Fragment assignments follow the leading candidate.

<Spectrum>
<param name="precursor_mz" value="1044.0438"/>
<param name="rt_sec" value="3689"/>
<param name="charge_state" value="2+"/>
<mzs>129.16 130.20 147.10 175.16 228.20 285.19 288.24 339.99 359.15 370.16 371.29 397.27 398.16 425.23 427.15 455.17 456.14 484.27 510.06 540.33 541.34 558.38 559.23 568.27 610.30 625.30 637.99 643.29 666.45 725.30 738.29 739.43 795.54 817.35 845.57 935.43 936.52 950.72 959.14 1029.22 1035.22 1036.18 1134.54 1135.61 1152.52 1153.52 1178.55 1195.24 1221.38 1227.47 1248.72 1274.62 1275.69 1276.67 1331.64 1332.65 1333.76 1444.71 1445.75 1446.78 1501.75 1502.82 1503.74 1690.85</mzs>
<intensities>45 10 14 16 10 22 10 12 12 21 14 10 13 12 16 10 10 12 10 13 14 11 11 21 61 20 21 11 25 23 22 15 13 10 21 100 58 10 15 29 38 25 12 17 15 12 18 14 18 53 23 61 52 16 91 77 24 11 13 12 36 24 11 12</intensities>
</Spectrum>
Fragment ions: 175.16 (y1 +R) | 288.24 (y2 +L) | 425.23 (y3 +H) | 610.30 (y5 +AN) | 725.30 (y6 +D) | 935.43 (y8 +PI) | 1274.62 (y12) | 637.99 (y12++) | 1331.64 (y13 +G) | 666.45 (y13++) | 1444.71 (y14 +L) | 1501.75 (y15 +G) | 817.35 (y16++ +M) | 845.57 (y17++ +G) | 959.14 (y20++ +GGI) | 228.20 (b3 +GLG) | 285.19 (b4 +G) | 398.16 (b5 +I) | 455.17 (b6 +G) | 643.29 (b8 +MG) | 1152.52 (b14) | 568.27 (b7-H2O) | 625.30 (b8-H2O) | 738.29 (b9-H2O) | 1134.54 (b14-H2O) | 1135.61 (b14-NH3) | 370.16 (a5) | 427.15 (a6) | 1035.22 (parent-H2O++) | 936.52 (y8 isotope) | 1153.52 (b14 isotope) | 1275.69 (y12 isotope) | 1332.65 (y13 isotope) | 1445.75 (y14 isotope) | 1502.82 (y15 isotope)
Peptide call: GLGGIGMGLGPGGQPIDANHLR
Est. probability: 0.99
Modified residues: none; Chemical formula: C89H147N29O27S; Monoisotopic mass: 2086.0742 Da; Precursor mass error: -0.5 ppm; Share of listed intensity explained: 67%; Cleavages seen: 15 of 21; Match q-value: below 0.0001; Precursor neutral mass: 2086.073 Da

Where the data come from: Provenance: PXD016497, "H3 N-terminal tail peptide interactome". Sampled organism(s): Xenopus laevis. Sample details: material: egg extract; extract: biotinylated H3.3 N-terminal tail peptide pull-down, streptavidin beads. Digestion enzyme: trypsin. The measurements used Orbitrap Fusion as the mass spectrometer and HCD for fragmentation. Fragment m/z values are accurate only to about 0.5.